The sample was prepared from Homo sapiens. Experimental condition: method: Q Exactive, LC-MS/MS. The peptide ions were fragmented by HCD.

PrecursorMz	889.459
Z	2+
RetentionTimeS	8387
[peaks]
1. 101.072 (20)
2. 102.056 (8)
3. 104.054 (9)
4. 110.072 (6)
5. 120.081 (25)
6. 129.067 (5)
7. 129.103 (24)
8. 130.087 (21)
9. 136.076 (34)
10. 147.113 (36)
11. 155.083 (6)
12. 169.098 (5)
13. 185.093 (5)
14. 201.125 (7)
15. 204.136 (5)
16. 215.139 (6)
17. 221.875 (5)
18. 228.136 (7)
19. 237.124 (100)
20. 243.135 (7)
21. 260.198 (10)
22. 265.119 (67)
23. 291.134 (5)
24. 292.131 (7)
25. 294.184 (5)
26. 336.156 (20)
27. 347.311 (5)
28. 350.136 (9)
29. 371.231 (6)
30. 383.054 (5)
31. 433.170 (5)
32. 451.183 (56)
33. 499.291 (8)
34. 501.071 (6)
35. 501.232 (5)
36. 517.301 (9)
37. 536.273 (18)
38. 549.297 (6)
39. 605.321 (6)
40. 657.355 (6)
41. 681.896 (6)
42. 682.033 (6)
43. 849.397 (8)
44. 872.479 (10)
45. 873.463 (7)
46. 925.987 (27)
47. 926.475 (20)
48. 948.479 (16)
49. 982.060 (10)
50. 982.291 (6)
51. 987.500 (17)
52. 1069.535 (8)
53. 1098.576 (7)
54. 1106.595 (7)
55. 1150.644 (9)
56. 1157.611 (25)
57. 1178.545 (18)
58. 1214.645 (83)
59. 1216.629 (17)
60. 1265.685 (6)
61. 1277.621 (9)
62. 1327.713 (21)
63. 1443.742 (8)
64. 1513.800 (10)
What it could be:
1) TYADIGGLDNQIQEIK | very strong, 99%
Mods: none | Chemical formula: C77H124N20O28 | Theoretical neutral mass: 1776.8894 Da | Share of listed intensity explained: 64% | Bonds covered: 10 of 15 | Protein match: 26S proteasome regulatory subunit 4 (PSMC1, P62191) | Taxon: Homo sapiens | Precursor neutral mass: 1776.903 Da
What each peak is: {"101.072": "immonium Q", "102.056": "immonium E", "129.103": "y(1)-H2O", "130.087": "y(1)-NH3", "136.076": "immonium Y", "147.113": "y(1)", "215.139": "internal EI-CO", "228.136": "internal IGG", "237.124": "a(2)", "243.135": "internal EI", "260.198": "y(2)", "265.119": "b(2)", "336.156": "b(3)", "350.136": "internal YAD", "371.231": "y(3)-H2O", "433.170": "b(4)-H2O", "451.183": "b(4)", "499.291": "y(4)-H2O", "517.301": "y(4)", "872.479": "y(7)", "987.500": "y(8)", "1157.611": "y(10)", "1214.645": "y(11)", "1327.713": "y(12)", "1513.800": "y(14)"}